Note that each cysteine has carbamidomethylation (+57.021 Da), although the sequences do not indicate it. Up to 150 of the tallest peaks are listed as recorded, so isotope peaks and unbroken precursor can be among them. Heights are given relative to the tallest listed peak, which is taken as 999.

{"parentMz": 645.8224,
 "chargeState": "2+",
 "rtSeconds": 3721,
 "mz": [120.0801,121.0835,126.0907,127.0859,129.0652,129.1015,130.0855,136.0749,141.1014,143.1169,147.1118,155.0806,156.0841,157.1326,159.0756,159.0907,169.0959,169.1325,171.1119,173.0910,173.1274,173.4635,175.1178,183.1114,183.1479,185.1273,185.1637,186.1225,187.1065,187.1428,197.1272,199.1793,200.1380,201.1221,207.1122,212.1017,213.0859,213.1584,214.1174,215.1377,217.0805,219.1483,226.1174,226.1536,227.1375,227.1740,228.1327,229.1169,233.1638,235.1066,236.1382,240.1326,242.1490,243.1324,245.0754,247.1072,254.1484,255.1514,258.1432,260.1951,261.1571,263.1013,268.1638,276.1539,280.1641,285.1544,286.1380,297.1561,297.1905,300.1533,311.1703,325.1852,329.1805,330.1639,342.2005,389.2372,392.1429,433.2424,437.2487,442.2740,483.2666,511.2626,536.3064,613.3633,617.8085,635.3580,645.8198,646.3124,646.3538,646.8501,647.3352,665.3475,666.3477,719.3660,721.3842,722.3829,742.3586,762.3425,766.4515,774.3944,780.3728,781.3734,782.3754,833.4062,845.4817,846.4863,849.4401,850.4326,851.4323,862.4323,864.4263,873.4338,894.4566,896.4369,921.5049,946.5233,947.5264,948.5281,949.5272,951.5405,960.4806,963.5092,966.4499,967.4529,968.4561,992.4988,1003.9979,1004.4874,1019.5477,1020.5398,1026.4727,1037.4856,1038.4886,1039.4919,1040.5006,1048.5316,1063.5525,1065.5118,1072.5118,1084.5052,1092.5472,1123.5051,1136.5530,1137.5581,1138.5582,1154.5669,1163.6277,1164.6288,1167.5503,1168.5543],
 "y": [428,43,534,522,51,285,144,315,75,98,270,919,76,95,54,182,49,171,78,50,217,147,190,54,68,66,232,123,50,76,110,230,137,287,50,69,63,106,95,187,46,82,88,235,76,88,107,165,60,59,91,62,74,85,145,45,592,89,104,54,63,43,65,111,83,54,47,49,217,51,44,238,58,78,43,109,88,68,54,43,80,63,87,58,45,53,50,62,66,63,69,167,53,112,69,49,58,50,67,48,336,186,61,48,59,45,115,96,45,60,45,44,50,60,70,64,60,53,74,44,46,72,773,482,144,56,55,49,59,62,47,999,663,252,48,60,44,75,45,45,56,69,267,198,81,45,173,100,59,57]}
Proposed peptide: GPVAWDEFLEK
Probability: 0.99
Modified residues: none; Mass error: +0.8 ppm; Intensity explained: 57%; Cleavages seen: 9 of 10; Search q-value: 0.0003; Precursor neutral mass: 1289.630 Da; Order taken from the database: G1-P2
Explained peaks: 147.1118 is y1 | 276.1539 is y2 | 389.2372 is y3 | 536.3064 is y4 | 665.3475 is y5 | 780.3728 is y6 | 966.4499 is y7 | 1037.4856 is y8 | 1136.5530 is y9 | 155.0806 is b2 | 254.1484 is b3 | 325.1852 is b4 | 511.2626 is b5 | 129.1015 is y1-18 | 130.0855 is y1-17 | 258.1432 is y2-18 | 236.1382 is b3-18 | 127.0859 is a2 | 226.1536 is a3 | 297.1905 is a4 | 483.2666 is a5 | 645.8198 is precursor^2+ | 143.1169 is int VA-28 | 169.1325 is int PV-28 | 171.1119 is int VA | 197.1272 is int PV | 215.1377 is int LE-28 | 217.0805 is int DE-28 | 233.1638 is int FL-28 | 243.1324 is int LE | 245.0754 is int DE | 261.1571 is int FL | 268.1638 is int PVA | 392.1429 is int DEF | 120.0801 is imm F | 159.0907 is imm W | 121.0835 is imm F iso1 | 156.0841 is b2 iso1 | 255.1514 is b3 iso1 | 666.3477 is y5 iso1 | 781.3734 is y6 iso1 | 782.3754 is y6 iso2 | 967.4529 is y7 iso1 | 968.4561 is y7 iso2 | 1038.4886 is y8 iso1 | 1039.4919 is y8 iso2 | 1040.5006 is y8 iso3 | 1137.5581 is y9 iso1 | 1138.5582 is y9 iso2

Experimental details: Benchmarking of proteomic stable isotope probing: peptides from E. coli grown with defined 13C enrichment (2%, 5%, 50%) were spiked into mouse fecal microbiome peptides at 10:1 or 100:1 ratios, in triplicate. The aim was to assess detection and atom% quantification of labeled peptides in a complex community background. Protease for the digest: trypsin. MS instrument: Orbitrap Fusion | fragmentation: HCD.